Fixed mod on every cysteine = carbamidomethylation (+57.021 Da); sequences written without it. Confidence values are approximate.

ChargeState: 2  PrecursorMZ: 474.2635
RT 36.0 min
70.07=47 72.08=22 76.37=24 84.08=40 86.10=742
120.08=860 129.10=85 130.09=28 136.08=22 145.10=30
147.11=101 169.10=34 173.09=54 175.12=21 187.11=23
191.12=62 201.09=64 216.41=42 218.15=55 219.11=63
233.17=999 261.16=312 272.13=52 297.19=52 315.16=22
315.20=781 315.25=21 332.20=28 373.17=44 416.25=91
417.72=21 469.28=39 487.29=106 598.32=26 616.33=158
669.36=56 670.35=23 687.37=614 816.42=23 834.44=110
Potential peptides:
#1 LFAEATPAK 99%
PTMs: none; Elemental formula: C44H70N10O13; Monoisotopic mass: 946.5124 Da; Error: +0.1 ppm; Intensity explained: 96%; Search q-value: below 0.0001; Taxon: Ectocarpus siliculosus; Neutral mass: 946.512 Da; Order not shown by the fragments: none
Explained peaks:
* 147.11 = y1+
* 218.15 = y2+
* 315.20 = y3+
* 416.25 = y4+
* 487.29 = y5+
* 616.33 = y6+
* 687.37 = y7+
* 834.44 = y8+
* 417.72 = y8++
* 261.16 = b2+
* 332.20 = b3+
* 129.10 = y1-H2O+
* 130.09 = y1-NH3+
* 297.19 = y3-H2O+
* 469.28 = y5-H2O+
* 598.32 = y6-H2O+
* 669.36 = y7-H2O+
* 816.42 = y8-H2O+
* 233.17 = a2+
* 145.10 = int. AT-CO
* 169.10 = int. PA
* 173.09 = int. AT
* 191.12 = int. FA-CO
* 201.09 = int. AE
* 219.11 = int. FA
* 272.13 = int. AEA
* 373.17 = int. AEAT
* 70.07 = imm P
* 84.08 = imm K-NH3
* 86.10 = imm L/I
* 120.08 = imm F

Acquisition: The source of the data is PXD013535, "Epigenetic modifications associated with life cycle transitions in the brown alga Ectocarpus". Organism: Ectocarpus siliculosus. Experimental condition: strain: Ec32; material: histones from isolated nuclei; extract: acid-extracted histones, SDS-PAGE gel band, protease digest. Protein cleavage by trypsin. The measurements used Q Exactive HF-X as the mass spectrometer and HCD for fragmentation.